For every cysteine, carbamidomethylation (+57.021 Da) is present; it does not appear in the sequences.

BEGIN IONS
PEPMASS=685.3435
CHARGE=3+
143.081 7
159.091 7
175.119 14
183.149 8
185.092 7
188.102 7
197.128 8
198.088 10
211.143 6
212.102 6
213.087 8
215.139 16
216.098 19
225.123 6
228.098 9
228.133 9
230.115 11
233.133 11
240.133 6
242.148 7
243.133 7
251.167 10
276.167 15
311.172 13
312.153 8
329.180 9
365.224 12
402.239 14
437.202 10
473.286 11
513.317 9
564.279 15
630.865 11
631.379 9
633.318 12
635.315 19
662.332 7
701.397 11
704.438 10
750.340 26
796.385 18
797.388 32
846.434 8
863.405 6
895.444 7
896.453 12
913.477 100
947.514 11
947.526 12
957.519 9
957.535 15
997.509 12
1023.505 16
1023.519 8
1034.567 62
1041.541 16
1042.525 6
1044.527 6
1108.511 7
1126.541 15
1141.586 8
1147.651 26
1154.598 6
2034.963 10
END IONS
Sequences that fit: {"EKPIVQYVSM[+15.9949]IDAGSTGSR": "good"}
Modified residues: oxidation on M10 | Formula: C87H144N24O31S | Monoisotopic mass: 2053.0150 Da | Precursor error: -3.1 ppm | Explained intensity: 12% | Bond coverage: 6 of 18 | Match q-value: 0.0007 | Measured neutral mass: 2053.009 Da | Order not shown by the fragments: E1-V8, S9-M10, G14-S18
Explained peaks: 175.119 = y1; 240.133 = b2-H2O; 564.279 = y6; 635.315 = y7; 750.340 = y8; 863.405 = y9; 957.535 = b8

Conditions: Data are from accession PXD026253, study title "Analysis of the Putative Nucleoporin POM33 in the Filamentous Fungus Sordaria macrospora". Sample species: Sordaria macrospora. Sample conditions: material: mycelium; medium: biomalt maize medium (BMM), liquid; time: 3 days growth; extract: anti-TagRFP-T pulldown, in-gel tryptic digest. Protease for the digest: trypsin. Recorded on Q Exactive HF. Fragments with a clear isotope pattern were recalculated as singly charged ions.